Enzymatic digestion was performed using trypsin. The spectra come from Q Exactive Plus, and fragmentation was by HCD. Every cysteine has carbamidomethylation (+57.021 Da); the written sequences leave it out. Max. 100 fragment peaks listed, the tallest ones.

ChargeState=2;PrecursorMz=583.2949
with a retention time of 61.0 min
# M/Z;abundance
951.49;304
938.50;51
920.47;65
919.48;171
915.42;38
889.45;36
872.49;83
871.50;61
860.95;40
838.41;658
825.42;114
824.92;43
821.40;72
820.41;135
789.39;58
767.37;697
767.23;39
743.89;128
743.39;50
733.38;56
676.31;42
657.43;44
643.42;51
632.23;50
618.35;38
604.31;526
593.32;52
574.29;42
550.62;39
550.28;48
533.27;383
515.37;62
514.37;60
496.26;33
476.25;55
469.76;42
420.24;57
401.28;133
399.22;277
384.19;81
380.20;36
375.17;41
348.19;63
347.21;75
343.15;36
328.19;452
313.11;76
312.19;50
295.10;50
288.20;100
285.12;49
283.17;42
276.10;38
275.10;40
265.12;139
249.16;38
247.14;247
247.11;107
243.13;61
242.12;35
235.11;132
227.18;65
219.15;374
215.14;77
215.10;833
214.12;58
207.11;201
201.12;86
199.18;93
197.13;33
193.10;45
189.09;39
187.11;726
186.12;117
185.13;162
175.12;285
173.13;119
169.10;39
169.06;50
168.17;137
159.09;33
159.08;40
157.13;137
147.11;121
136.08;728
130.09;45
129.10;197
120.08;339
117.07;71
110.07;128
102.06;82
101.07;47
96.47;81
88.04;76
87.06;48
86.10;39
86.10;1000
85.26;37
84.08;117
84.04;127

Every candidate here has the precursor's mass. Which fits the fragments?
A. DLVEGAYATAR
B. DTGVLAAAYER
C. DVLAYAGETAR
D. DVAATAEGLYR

Choose C, DVLAYAGETAR. b and y ions matched: 4 for A, 1 for B, 12 for C and 4 for D.

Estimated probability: 99%
Assigned peaks: 84.04 = immonium E-H2O | 86.10 = immonium L/I | 88.04 = a1 | 102.06 = immonium E | 136.08 = immonium Y | 157.13 = internal LA-CO | 175.12 = y1 | 185.13 = internal LA | 187.11 = a2 | 207.11 = internal AY-CO | 215.10 = b2 | 235.11 = internal AY | 328.19 = b3 | 347.21 = y3 | 348.19 = internal LAY | 384.19 = y7(2+) | 399.22 = b4 | 476.25 = y4 | 533.27 = y5 | 574.29 = parent-H2O(2+) | 604.31 = y6 | 767.37 = y7 | 838.41 = y8 | 951.49 = y9